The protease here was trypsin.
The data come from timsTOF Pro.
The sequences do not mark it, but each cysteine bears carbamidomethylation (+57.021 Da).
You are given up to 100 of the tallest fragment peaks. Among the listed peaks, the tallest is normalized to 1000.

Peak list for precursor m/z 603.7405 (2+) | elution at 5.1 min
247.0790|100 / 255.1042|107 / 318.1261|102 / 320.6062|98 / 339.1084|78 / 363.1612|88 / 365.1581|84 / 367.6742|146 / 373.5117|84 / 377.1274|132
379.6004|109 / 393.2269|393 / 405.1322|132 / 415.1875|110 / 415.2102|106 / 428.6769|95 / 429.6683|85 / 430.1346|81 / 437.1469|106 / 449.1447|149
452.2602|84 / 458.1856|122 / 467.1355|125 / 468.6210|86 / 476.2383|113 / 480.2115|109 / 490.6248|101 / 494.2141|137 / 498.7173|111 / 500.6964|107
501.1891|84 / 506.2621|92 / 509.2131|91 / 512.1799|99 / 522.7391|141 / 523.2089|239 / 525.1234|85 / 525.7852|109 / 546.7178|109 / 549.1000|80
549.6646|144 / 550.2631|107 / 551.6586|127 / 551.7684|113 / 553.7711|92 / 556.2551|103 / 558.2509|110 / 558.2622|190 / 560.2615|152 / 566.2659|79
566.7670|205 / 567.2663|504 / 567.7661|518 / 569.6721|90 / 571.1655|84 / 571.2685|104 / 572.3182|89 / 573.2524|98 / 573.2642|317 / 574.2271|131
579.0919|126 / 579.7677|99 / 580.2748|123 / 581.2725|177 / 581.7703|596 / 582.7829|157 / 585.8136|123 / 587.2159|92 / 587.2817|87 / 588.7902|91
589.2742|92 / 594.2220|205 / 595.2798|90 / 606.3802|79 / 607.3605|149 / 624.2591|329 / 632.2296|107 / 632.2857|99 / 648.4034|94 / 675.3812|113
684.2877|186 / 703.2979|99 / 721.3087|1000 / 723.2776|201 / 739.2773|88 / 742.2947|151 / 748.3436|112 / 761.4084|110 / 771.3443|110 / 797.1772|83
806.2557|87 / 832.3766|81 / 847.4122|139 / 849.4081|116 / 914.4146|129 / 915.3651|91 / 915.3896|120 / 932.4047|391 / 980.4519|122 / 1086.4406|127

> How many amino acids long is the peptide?
Length: 10 residues.

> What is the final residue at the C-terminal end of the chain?
K (lysine).

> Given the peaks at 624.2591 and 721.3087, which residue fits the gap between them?
Gap 97.0496: proline (P), residue mass 97.0528.

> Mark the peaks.
y4 at 523.21, y5 at 624.26, y6 at 721.31, y8 at 932.40, y9^2+ at 546.72, y3-NH3 at 405.13, y6-H2O at 703.30, y8-NH3 at 915.39, y8-NH3^2+ at 458.19, a2 at 247.08

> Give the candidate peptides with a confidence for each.
NCPNPTTDCK, 99%

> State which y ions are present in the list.
y4, y5, y6, y8 and y9.

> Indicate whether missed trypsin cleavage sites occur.
Missed cleavages: none.

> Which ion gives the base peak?
The peak at m/z 721.3087 is assigned to y6, which represents the last 6 residues (PTTDCK), charge 1+.

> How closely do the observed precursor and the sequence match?
We calculate m/z 603.7475, so the error is -11.6 ppm.